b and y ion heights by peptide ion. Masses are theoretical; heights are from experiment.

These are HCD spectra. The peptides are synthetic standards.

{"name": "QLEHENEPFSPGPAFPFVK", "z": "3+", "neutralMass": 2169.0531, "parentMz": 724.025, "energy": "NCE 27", "peak_mz": [147.11, 197.13, 242.15, 403.23, 431.74, 440.69, 480.27, 489.22, 490.30, 508.25, 523.79, 562.75, 606.27, 637.37, 645.85, 708.41, 751.34, 805.46, 862.48, 880.38, 959.53, 1046.57, 1124.50, 1211.53], "intensity": [8, 4, 4, 33, 6, 3, 100, 33, 22, 2, 29, 4, 13, 6, 5, 6, 3, 28, 31, 31, 84, 19, 15, 19], "label": ["y1", "y3^2+", "b2", "y7^2+", "y8^2+", "b7^2+", "y9^2+", "b8^2+", "y4", "b4", "y10^2+", "b9^2+", "b10^2+", "y5", "y12^2+", "y6", "b6", "y7", "y8", "b7", "y9", "y10", "b9", "b10"]}

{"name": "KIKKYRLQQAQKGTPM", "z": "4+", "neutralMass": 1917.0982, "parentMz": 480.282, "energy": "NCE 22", "peak_mz": [150.06, 242.19, 247.11, 249.69, 331.17, 353.57, 366.69, 370.28, 396.25, 419.93, 462.62, 474.25, 505.32, 516.95, 524.32, 529.85, 533.28, 558.01, 559.65, 590.36, 593.87, 597.34, 629.39, 661.33, 693.42, 710.87, 732.37, 757.47], "intensity": [3, 1, 25, 1, 1, 1, 1, 1, 5, 14, 3, 1, 1, 1, 1, 1, 2, 100, 1, 10, 3, 2, 2, 5, 2, 1, 1, 1], "label": ["y1", "b2", "y2", "b4^2+", "y6^2+", "b8^3+", "y7^2+", "b3", "b9^3+", "b10^3+", "b11^3+", "y12^3+", "b12^3+", "y13^3+", "b13^3+", "b8^2+", "y5", "b14^3+", "y14^3+", "b15^3+", "b9^2+", "y15^3+", "b10^2+", "y6", "b11^2+", "y12^2+", "y7", "b12^2+"]}

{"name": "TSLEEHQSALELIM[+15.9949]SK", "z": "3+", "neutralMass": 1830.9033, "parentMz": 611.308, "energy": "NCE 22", "peak_mz": [147.11, 189.09, 234.14, 381.18, 425.24, 456.71, 492.23, 494.26, 548.77, 607.35, 613.29, 669.83, 701.36, 736.39, 765.88, 822.42, 843.41, 849.48, 865.94, 983.44, 1007.54, 1096.53], "intensity": [23, 22, 5, 7, 15, 8, 26, 29, 17, 41, 29, 9, 10, 60, 26, 100, 10, 21, 30, 24, 7, 6], "label": ["y1", "b2", "y2", "y3", "y7^2+", "b8^2+", "b9^2+", "y4", "b10^2+", "y5", "b11^2+", "b12^2+", "y12^2+", "y6", "y13^2+", "y14^2+", "b15^2+", "y7", "y15^2+", "b9", "y9", "b10"]}

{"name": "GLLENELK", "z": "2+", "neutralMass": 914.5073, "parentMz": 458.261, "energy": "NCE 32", "peak_mz": [147.11, 171.11, 260.20, 284.20, 373.21, 389.24, 503.28, 527.28, 632.33, 745.41], "intensity": [49, 43, 44, 9, 15, 10, 47, 2, 72, 100], "label": ["y1", "b2", "y2", "b3", "y6^2+", "y3", "y4", "b5", "y5", "y6"]}

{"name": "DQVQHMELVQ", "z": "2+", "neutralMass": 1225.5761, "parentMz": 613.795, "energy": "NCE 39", "peak_mz": [147.08, 244.09, 246.14, 304.64, 343.16, 434.68, 471.22, 608.28, 739.32, 756.37, 868.36, 981.45, 1080.51], "intensity": [100, 27, 15, 1, 9, 1, 6, 22, 15, 1, 37, 10, 1], "label": ["y1", "b2", "y2", "b5^2+", "b3", "b7^2+", "b4", "b5", "b6", "y6", "b7", "b8", "b9"]}

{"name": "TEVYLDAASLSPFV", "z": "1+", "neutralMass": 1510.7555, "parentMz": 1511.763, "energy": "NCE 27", "peak_mz": [231.10, 265.15, 330.17, 362.21, 449.24, 493.23, 606.31, 721.34, 792.38, 863.41, 950.45, 1063.53, 1150.56], "intensity": [14, 15, 59, 76, 32, 38, 46, 58, 84, 100, 62, 21, 50], "label": ["b2", "y2", "b3", "y3", "y4", "b4", "b5", "b6", "b7", "b8", "b9", "b10", "b11"]}

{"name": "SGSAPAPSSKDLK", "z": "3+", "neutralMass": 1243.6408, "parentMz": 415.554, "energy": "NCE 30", "peak_mz": [145.06, 147.11, 232.09, 260.20, 303.13, 375.22, 387.72, 423.24, 471.77, 503.32, 507.28, 590.35, 677.38, 774.44, 845.47, 942.53], "intensity": [16, 42, 8, 74, 3, 13, 77, 7, 32, 5, 7, 20, 40, 100, 15, 9], "label": ["b2", "y1", "b3", "y2", "b4", "y3", "y7^2+", "y8^2+", "y9^2+", "y4", "y10^2+", "y5", "y6", "y7", "y8", "y9"]}

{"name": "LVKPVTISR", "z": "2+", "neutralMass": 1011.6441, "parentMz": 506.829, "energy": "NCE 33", "peak_mz": [175.12, 213.16, 262.15, 336.71, 341.25, 375.24, 400.75, 438.31, 450.29, 476.28, 575.35, 672.40, 800.50, 899.57], "intensity": [4, 3, 1, 7, 1, 1, 20, 1, 1, 6, 5, 100, 17, 1], "label": ["y1", "b2", "y2", "y6^2+", "b3", "y3", "y7^2+", "b4", "y8^2+", "y4", "y5", "y6", "y7", "y8"]}

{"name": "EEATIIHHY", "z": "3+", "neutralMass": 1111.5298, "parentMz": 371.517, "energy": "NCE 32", "peak_mz": [182.08, 285.15, 319.14, 341.69, 392.21, 456.20, 569.28, 682.37, 783.41], "intensity": [37, 5, 100, 7, 7, 41, 37, 11, 8], "label": ["y1", "y4^2+", "y2", "y5^2+", "y6^2+", "y3", "y4", "y5", "y6"]}

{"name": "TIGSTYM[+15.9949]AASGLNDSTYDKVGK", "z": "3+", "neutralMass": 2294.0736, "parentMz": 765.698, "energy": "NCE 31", "peak_mz": [147.11, 204.13, 215.14, 272.16, 303.20, 431.30, 546.32, 563.77, 623.30, 648.83, 692.34, 709.39, 727.86, 763.38, 810.44, 836.90, 897.47, 918.43, 968.95, 1012.47, 1012.49, 1040.98, 1126.54, 1239.62, 1296.64, 1383.68, 1454.71, 1525.75], "intensity": [27, 55, 100, 23, 32, 30, 29, 16, 8, 11, 20, 27, 23, 31, 21, 23, 43, 15, 11, 40, 40, 67, 51, 8, 38, 59, 19, 25], "label": ["y1", "y2", "b2", "b3", "y3", "y4", "y5", "y10^2+", "b6", "y12^2+", "y13^2+", "y6", "y14^2+", "y15^2+", "y7", "y16^2+", "y8", "y17^2+", "y18^2+", "y19^2+", "y9", "y20^2+", "y10", "y11", "y12", "y13", "y14", "y15"]}

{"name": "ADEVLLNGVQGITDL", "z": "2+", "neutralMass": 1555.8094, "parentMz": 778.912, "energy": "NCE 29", "peak_mz": [132.10, 187.07, 247.13, 316.11, 348.18, 415.18, 518.28, 528.27, 641.35, 646.34, 755.39, 802.43, 812.41, 911.48, 916.47, 1029.56, 1096.56], "intensity": [37, 32, 72, 100, 75, 82, 12, 73, 44, 46, 9, 13, 23, 20, 29, 18, 29], "label": ["y1", "b2", "y2", "b3", "y3", "b4", "y5", "b5", "b6", "y6", "b7", "y8", "b8", "b9", "y9", "y10", "b11"]}

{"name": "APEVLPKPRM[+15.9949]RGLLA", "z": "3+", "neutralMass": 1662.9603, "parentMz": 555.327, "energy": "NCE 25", "peak_mz": [169.10, 298.14, 397.21, 577.84, 634.39, 674.88, 676.38, 683.92, 748.44, 796.97], "intensity": [23, 23, 12, 75, 63, 5, 3, 74, 100, 16], "label": ["b2", "b3", "b4", "y10^2+", "y11^2+", "b12^2+", "y6", "y12^2+", "y13^2+", "y14^2+"]}